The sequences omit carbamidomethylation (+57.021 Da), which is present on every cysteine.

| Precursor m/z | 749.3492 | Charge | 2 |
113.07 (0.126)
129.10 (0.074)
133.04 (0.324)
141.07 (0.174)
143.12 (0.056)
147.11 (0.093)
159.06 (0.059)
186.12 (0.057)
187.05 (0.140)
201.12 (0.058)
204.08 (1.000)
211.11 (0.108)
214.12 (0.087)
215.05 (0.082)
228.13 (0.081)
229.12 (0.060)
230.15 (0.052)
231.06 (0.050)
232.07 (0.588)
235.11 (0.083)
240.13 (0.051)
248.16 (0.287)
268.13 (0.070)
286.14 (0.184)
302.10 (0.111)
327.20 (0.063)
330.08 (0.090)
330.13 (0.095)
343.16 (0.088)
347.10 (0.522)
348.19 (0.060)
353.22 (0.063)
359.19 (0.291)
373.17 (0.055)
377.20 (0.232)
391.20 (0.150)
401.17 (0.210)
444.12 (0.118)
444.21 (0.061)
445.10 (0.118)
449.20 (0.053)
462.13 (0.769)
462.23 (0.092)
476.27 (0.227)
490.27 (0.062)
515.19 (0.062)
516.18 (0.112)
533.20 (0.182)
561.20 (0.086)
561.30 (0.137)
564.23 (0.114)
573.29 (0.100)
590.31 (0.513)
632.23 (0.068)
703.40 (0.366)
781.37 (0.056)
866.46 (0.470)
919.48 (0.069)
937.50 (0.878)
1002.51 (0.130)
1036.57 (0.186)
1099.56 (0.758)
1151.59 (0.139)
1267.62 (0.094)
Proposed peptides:
1. CADDVAYINVETK [99%]
Mass error: +1.4 ppm
Share of listed intensity explained: 77%
Bond coverage: 11 of 12
Fragment annotation: 129.10 -> y1-H2O, 133.04 -> a1, 147.11 -> y1, 186.12 -> int(NV-CO), 201.12 -> int(VE-CO), 204.08 -> a2, 211.11 -> int(VE-H2O), 214.12 -> int(NV), 228.13 -> int(IN), 229.12 -> int(VE), 230.15 -> y2-H2O, 231.06 -> int(DD), 232.07 -> b2, 235.11 -> int(AY), 248.16 -> y2, 286.14 -> int(DVA), 327.20 -> int(INV), 330.13 -> int(DDV), 343.16 -> int(NVE), 347.10 -> b3, 348.19 -> int(AYI), 359.19 -> y3-H2O, 377.20 -> y3, 391.20 -> int(YIN), 401.17 -> int(ADDV), 444.12 -> b4-H2O, 444.21 -> int(NVET), 449.20 -> int(DVAY), 462.13 -> b4, 476.27 -> y4, 490.27 -> int(YINV), 533.20 -> a5, 561.20 -> b5, 573.29 -> y5-NH3, 590.31 -> y5, 632.23 -> b6, 703.40 -> y6, 866.46 -> y7, 919.48 -> y8-H2O, 937.50 -> y8, 1036.57 -> y9, 1151.59 -> y10

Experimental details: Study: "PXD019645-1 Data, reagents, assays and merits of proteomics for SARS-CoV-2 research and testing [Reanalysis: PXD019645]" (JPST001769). The proteins underwent trypsin digestion. MS instrument: Orbitrap Fusion Lumos.